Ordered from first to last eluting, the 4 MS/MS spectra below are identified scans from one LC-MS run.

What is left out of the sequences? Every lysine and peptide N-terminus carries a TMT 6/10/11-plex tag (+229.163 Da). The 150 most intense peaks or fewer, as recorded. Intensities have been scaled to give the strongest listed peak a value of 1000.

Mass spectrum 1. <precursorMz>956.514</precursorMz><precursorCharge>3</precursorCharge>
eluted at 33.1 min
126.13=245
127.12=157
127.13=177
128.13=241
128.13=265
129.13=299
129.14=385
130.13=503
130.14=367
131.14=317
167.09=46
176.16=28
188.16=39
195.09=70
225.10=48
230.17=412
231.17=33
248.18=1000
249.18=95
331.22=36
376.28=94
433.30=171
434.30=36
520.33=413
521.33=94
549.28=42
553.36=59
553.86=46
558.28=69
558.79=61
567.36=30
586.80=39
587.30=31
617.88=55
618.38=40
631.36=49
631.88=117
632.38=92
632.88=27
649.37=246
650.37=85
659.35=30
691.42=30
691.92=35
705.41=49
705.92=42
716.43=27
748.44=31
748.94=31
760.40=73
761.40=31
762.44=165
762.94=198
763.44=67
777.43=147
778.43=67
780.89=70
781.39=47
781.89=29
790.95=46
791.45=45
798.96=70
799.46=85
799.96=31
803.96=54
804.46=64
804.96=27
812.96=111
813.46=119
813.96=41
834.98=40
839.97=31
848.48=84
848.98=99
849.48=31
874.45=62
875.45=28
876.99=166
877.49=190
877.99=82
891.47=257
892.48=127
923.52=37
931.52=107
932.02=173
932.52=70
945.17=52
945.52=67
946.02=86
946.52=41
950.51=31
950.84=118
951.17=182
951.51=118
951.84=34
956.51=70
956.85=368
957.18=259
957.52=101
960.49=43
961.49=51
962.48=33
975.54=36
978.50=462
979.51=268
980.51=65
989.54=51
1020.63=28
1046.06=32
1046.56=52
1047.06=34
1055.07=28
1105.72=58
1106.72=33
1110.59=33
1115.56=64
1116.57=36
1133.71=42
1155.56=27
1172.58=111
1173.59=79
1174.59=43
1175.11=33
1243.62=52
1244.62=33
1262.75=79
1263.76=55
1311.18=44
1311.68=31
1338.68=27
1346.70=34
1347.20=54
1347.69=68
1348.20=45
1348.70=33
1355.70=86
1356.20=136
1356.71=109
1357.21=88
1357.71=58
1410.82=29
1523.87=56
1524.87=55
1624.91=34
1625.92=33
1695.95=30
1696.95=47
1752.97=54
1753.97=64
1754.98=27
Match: TKTSSGIEFNTAGHSNQESGK (0.90)
PTMs: only the fixed ones; Intensity explained: 70%; Cleavages seen: 16 of 20; Precursor neutral mass: 2866.520 Da; Residues whose order the peaks leave open: K2-G6
Peak assignments:
- 126.13: tag reporter
- 127.12: tag reporter
- 127.13: tag reporter
- 128.13: tag reporter
- 128.13: tag reporter
- 129.13: tag reporter
- 129.14: tag reporter
- 130.13: tag reporter
- 130.14: tag reporter
- 131.14: tag reporter
- 167.09: internal GH-CO
- 195.09: internal GH
- 225.10: internal HS
- 230.17: intact tag
- 231.17: intact tag iso1
- 331.22: b1
- 376.28: y1
- 433.30: y2
- 434.30: y2 iso1
- 520.33: y3
- 521.33: y3 iso1
- 549.28: y8-H2O 2+
- 558.28: y8 2+
- 558.79: y8 2+ iso1
- 567.36: b7 2+
- 586.80: y9 2+
- 587.30: y9 2+ iso1
- 631.36: y4-H2O
- 631.88: b8 2+
- 632.38: b8 2+ iso1
- 632.88: b8 2+ iso2
- 649.37: y4
- 650.37: y4 iso1
- 705.41: b9 2+
- 705.92: b9 2+ iso1
- 760.40: y5-NH3
- 761.40: y5-NH3 iso1
- 762.44: b10 2+
- 762.94: b10 2+ iso1
- 763.44: b10 2+ iso2
- 777.43: y5
- 778.43: y5 iso1
- 803.96: b11-H2O 2+
- 804.46: b11-NH3 2+
- 804.96: b11-NH3 2+ iso1
- 812.96: b11 2+
- 813.46: b11 2+ iso1
- 813.96: b11 2+ iso2
- 839.97: b12-NH3 2+
- 848.48: b12 2+
- 848.98: b12 2+ iso1
- 849.48: b12 2+ iso2
- 874.45: y6-NH3
- 875.45: y6-NH3 iso1
- 876.99: b13 2+
- 877.49: b13 2+ iso1
- 877.99: b13 2+ iso2
- 891.47: y6
- 892.48: y6 iso1
- 950.51: precursor-H2O 3+
- 950.84: precursor-NH3 3+
- 951.17: precursor-NH3 3+ iso1
- 951.51: precursor-NH3 3+ iso2
- 951.84: precursor-NH3 3+ iso3
- 956.51: precursor 3+
- 960.49: y7-H2O
- 961.49: y7-NH3
- 962.48: y7-NH3 iso1
- 978.50: y7
- 979.51: y7 iso1
- 980.51: y7 iso2
- 1020.63: b6
- 1046.06: b16 2+
- 1046.56: b16 2+ iso1
- 1047.06: b16 2+ iso2
- 1115.56: y8
- 1116.57: y8 iso1
- 1133.71: b7
- 1155.56: y9-NH3
- 1172.58: y9
- 1173.59: y9 iso1
- 1174.59: y9 iso2
- 1243.62: y10
- 1244.62: y10 iso1
- 1262.75: b8
- 1263.76: b8 iso1
- 1523.87: b10
- 1524.87: b10 iso1
- 1624.91: b11
- 1625.92: b11 iso1
- 1695.95: b12
- 1696.95: b12 iso1
- 1752.97: b13
- 1753.97: b13 iso1
- 1754.98: b13 iso2

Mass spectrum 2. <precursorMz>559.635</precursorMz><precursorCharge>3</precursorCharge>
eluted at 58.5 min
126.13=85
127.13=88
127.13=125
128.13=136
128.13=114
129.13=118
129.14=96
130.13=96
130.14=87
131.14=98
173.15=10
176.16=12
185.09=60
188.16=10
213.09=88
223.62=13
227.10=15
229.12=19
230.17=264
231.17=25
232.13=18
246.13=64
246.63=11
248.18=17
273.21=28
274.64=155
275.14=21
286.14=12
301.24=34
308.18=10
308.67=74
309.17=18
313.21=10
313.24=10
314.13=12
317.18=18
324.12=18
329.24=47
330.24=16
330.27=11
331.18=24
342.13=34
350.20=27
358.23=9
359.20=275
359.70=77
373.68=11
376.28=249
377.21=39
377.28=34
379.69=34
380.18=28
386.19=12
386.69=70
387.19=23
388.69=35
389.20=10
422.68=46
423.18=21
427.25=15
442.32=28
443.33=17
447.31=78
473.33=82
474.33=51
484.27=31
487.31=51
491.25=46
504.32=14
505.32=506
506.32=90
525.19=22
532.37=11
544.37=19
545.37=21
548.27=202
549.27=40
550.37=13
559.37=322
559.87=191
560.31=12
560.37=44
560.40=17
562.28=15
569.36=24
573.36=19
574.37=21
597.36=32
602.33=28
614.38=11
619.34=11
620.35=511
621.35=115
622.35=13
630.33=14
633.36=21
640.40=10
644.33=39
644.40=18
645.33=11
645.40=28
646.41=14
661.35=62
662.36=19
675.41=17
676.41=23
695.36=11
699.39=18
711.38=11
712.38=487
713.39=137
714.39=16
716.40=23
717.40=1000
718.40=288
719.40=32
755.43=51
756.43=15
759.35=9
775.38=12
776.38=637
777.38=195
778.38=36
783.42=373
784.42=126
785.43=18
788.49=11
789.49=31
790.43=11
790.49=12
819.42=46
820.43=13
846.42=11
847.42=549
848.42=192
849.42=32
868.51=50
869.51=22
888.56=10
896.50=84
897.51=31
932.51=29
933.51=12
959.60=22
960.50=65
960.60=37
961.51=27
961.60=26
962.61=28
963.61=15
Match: M(ox)NGLDAIPDEK (0.99)
PTMs: oxidation on M1; Intensity explained: 77%; Cleavages seen: 10 of 10; Precursor neutral mass: 1675.883 Da; Residues whose order the peaks leave open: none
Peak assignments:
- 126.13: tag reporter
- 127.13: tag reporter
- 127.13: tag reporter
- 128.13: tag reporter
- 128.13: tag reporter
- 129.13: tag reporter
- 129.14: tag reporter
- 130.13: tag reporter
- 130.14: tag reporter
- 131.14: tag reporter
- 185.09: internal PD-CO
- 213.09: internal PD
- 229.12: internal LD
- 230.17: intact tag
- 231.17: intact tag iso1
- 286.14: internal GLD
- 324.12: internal PDE-H2O
- 342.13: internal PDE
- 350.20: y4-H2O 2+
- 359.20: y4 2+
- 359.70: y4 2+ iso1
- 376.28: y1
- 377.21: b1
- 377.28: y1 iso1
- 427.25: b2-CH4SO
- 484.27: b3-CH4SO
- 487.31: y2-H2O
- 491.25: b2
- 505.32: y2
- 506.32: y2 iso1
- 548.27: b3
- 549.27: b3 iso1
- 597.36: b4-CH4SO
- 602.33: y3-H2O
- 620.35: y3
- 621.35: y3 iso1
- 622.35: y3 iso2
- 633.36: a4
- 644.33: b4-NH3
- 645.33: b4-NH3 iso1
- 661.35: b4
- 662.36: b4 iso1
- 699.39: y4-H2O
- 712.38: b5-CH4SO
- 713.39: b5-CH4SO iso1
- 714.39: b5-CH4SO iso2
- 717.40: y4
- 718.40: y4 iso1
- 719.40: y4 iso2
- 759.35: b5-NH3
- 776.38: b5
- 777.38: b5 iso1
- 778.38: b5 iso2
- 783.42: b6-CH4SO
- 784.42: b6-CH4SO iso1
- 785.43: b6-CH4SO iso2
- 819.42: a6
- 820.43: a6 iso1
- 847.42: b6
- 848.42: b6 iso1
- 849.42: b6 iso2
- 896.50: b7-CH4SO
- 897.51: b7-CH4SO iso1
- 932.51: a7
- 933.51: a7 iso1
- 960.50: b7
- 961.51: b7 iso1

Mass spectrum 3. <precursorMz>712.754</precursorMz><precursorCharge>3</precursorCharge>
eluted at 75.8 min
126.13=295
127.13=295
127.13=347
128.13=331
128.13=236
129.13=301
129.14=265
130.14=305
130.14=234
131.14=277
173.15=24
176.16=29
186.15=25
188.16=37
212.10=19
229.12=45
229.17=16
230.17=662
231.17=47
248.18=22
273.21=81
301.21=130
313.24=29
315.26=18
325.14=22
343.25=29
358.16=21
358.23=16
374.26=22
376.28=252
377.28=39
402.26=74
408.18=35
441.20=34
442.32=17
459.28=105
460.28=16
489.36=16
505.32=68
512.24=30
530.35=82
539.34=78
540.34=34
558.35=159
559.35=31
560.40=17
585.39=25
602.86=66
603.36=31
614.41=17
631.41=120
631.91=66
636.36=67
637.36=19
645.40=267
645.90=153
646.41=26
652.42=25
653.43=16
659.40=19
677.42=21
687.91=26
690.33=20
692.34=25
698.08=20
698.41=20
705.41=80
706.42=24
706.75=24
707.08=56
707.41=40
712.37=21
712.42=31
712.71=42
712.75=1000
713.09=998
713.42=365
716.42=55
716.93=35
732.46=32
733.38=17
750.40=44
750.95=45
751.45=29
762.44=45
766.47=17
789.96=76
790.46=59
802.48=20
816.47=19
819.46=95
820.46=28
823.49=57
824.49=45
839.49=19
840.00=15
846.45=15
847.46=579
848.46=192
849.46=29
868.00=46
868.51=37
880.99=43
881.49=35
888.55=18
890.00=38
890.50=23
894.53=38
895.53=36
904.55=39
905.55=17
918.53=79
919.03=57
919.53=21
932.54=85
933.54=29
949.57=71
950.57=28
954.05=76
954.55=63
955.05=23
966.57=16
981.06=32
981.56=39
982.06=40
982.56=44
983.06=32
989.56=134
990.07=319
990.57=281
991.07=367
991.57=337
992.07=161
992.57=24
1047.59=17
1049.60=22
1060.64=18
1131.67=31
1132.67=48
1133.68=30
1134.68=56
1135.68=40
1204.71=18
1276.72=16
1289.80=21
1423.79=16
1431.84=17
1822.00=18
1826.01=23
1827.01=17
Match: ATGVFGGLKPNMEK (0.99)
PTMs: only the fixed ones; Intensity explained: 72%; Cleavages seen: 13 of 13; Precursor neutral mass: 2135.240 Da; Residues whose order the peaks leave open: none
Peak assignments:
- 126.13: tag reporter
- 127.13: tag reporter
- 127.13: tag reporter
- 128.13: tag reporter
- 128.13: tag reporter
- 129.13: tag reporter
- 129.14: tag reporter
- 130.14: tag reporter
- 130.14: tag reporter
- 131.14: tag reporter
- 212.10: internal PN
- 230.17: intact tag
- 231.17: intact tag iso1
- 273.21: a1
- 301.21: b1
- 374.26: a2
- 376.28: y1
- 377.28: y1 iso1
- 402.26: b2
- 459.28: b3
- 460.28: b3 iso1
- 505.32: y2
- 530.35: a4
- 558.35: b4
- 559.35: b4 iso1
- 585.39: internal GGLK
- 602.86: y6 2+
- 603.36: y6 2+ iso1
- 636.36: y3
- 637.36: y3 iso1
- 645.40: b9 2+
- 645.90: b9 2+ iso1
- 646.41: b9 2+ iso2
- 659.40: y7 2+
- 677.42: a5
- 687.91: y8 2+
- 705.41: b5
- 706.42: b5 iso1
- 707.08: precursor-NH3 3+
- 707.41: precursor-NH3 3+ iso1
- 712.75: precursor 3+
- 713.09: precursor 3+ iso1
- 713.42: precursor 3+ iso2
- 716.42: y9 2+
- 716.93: y9 2+ iso1
- 733.38: y4-NH3
- 750.40: y4
- 750.95: b11 2+
- 751.45: b11 2+ iso1
- 762.44: b6
- 789.96: y10 2+
- 790.46: y10 2+ iso1
- 816.47: b12 2+
- 819.46: b7
- 820.46: b7 iso1
- 839.49: y11 2+
- 840.00: y11 2+ iso1
- 847.46: y5
- 848.46: y5 iso1
- 849.46: y5 iso2
- 868.00: y12 2+
- 868.51: y12 2+ iso1
- 880.99: b13 2+
- 881.49: b13 2+ iso1
- 904.55: a8
- 905.55: a8 iso1
- 918.53: y13 2+
- 919.03: y13 2+ iso1
- 919.53: y13 2+ iso2
- 932.54: b8
- 933.54: b8 iso1
- 1204.71: y6
- 1289.80: b9
- 1431.84: y9

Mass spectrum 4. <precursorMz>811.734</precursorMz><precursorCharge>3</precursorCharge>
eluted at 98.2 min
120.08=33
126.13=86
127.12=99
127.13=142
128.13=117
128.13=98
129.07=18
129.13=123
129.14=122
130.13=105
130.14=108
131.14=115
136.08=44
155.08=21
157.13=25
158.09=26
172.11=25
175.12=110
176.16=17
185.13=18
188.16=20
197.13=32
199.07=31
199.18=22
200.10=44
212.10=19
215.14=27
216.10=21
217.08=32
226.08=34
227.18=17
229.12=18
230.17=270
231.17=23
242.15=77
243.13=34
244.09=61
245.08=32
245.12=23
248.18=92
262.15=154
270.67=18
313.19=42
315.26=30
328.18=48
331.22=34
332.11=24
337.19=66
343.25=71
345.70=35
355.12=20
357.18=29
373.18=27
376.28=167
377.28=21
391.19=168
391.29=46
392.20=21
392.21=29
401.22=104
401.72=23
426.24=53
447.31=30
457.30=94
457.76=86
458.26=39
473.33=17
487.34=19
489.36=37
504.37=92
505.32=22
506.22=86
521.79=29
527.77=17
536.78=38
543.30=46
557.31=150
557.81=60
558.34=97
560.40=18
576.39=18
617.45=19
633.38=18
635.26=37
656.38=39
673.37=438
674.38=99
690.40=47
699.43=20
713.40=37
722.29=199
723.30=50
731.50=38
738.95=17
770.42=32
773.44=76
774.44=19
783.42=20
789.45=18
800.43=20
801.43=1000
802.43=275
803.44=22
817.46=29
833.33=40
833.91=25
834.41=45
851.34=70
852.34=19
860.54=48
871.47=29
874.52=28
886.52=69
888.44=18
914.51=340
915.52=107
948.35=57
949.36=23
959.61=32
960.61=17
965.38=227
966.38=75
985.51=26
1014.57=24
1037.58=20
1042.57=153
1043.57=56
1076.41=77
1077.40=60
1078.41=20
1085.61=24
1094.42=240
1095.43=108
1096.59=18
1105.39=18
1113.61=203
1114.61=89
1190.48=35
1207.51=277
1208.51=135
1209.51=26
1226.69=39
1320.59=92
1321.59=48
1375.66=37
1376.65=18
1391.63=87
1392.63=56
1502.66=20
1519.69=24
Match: LNTDQIQAILENESEDESR (0.99)
PTMs: only the fixed ones; Intensity explained: 77%; Cleavages seen: 18 of 18; Precursor neutral mass: 2432.180 Da; Residues whose order the peaks leave open: none
Peak assignments:
- 126.13: tag reporter
- 127.12: tag reporter
- 127.13: tag reporter
- 128.13: tag reporter
- 128.13: tag reporter
- 129.13: tag reporter
- 129.14: tag reporter
- 130.13: tag reporter
- 130.14: tag reporter
- 131.14: tag reporter
- 157.13: internal AI-CO
- 158.09: y1-NH3
- 172.11: internal QA-CO
- 175.12: y1
- 185.13: internal AI
- 199.07: internal TD-H2O
- 199.18: internal IL-CO
- 200.10: internal QA
- 215.14: internal LE-CO
- 216.10: internal NT
- 217.08: internal TD
- 227.18: internal IL
- 230.17: intact tag
- 231.17: intact tag iso1
- 242.15: internal QI
- 243.13: internal LE
- 244.09: internal DQ
- 245.08: internal ED
- 245.12: y2-NH3
- 262.15: y2
- 313.19: internal IQA
- 315.26: a1
- 332.11: internal SED
- 343.25: b1
- 357.18: internal DQI
- 373.18: y3-H2O
- 391.19: y3
- 392.20: y3 iso1
- 457.30: b2
- 506.22: y4
- 558.34: b3
- 635.26: y5
- 673.37: b4
- 674.38: b4 iso1
- 722.29: y6
- 723.30: y6 iso1
- 773.44: a5
- 774.44: a5 iso1
- 783.42: b5-H2O
- 801.43: b5
- 802.43: b5 iso1
- 803.44: b5 iso2
- 833.33: y7-H2O
- 851.34: y7
- 852.34: y7 iso1
- 886.52: a6
- 914.51: b6
- 915.52: b6 iso1
- 948.35: y8-NH3
- 949.36: y8-NH3 iso1
- 965.38: y8
- 966.38: y8 iso1
- 1014.57: a7
- 1042.57: b7
- 1043.57: b7 iso1
- 1076.41: y9-H2O
- 1077.40: y9-NH3
- 1078.41: y9-NH3 iso1
- 1085.61: a8
- 1094.42: y9
- 1095.43: y9 iso1
- 1096.59: b8-NH3
- 1113.61: b8
- 1114.61: b8 iso1
- 1190.48: y10-NH3
- 1207.51: y10
- 1208.51: y10 iso1
- 1209.51: y10 iso2
- 1226.69: b9
- 1320.59: y11
- 1321.59: y11 iso1
- 1391.63: y12
- 1392.63: y12 iso1
- 1502.66: y13-NH3
- 1519.69: y13

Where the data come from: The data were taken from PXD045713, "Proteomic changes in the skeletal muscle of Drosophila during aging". The sample originates from Drosophila melanogaster. Recorded for this sample: run type: fraction series; strain: w1118; material: thorax (skeletal muscle), male; mixed conditions: age 1 week and 8 weeks; fraction: 12. Protein digestion was performed with trypsin. Instrument used: Orbitrap Fusion. Fragmentation used: HCD.